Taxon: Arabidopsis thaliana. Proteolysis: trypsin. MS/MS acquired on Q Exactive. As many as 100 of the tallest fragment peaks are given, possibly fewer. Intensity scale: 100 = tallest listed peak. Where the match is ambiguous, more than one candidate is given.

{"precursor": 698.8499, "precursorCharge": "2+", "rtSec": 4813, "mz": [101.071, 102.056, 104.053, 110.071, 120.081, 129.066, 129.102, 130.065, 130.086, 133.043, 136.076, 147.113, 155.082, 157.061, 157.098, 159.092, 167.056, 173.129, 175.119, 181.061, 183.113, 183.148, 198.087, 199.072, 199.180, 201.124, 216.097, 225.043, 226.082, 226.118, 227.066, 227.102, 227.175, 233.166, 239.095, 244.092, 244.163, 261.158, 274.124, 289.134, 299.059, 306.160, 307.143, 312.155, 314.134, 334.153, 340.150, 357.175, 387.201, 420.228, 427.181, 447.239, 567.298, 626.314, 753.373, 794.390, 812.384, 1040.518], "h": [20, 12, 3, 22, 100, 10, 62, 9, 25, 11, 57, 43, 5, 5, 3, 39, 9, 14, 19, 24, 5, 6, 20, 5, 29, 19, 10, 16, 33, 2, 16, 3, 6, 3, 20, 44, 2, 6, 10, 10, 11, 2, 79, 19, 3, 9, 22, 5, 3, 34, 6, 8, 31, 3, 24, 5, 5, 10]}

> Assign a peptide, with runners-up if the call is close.
QDISSLWFLC[+57.0215]K - confident

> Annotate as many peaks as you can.
101.071 a1
120.081 F immonium
129.102 y1-H2O
130.086 y1-NH3
133.043 C(cam) immonium
147.113 y1
159.092 W immonium
173.129 int(IS-CO)
183.113 int(IS-H2O)
201.124 int(IS)
216.097 a2
226.082 b2-H2O
227.066 b2-NH3
233.166 int(FL-CO)
244.092 b2
261.158 int(FL)
274.124 int(LC[+57.0215])
289.134 y2-H2O
306.160 int(WF-CO)
307.143 y2
334.153 int(WF)
340.150 b3-NH3
357.175 b3
387.201 int(SLW)
420.228 y3
427.181 b4-NH3
447.239 int(LWF)
567.298 y4
626.314 b6-H2O
753.373 y5
812.384 b7-H2O
1040.518 y8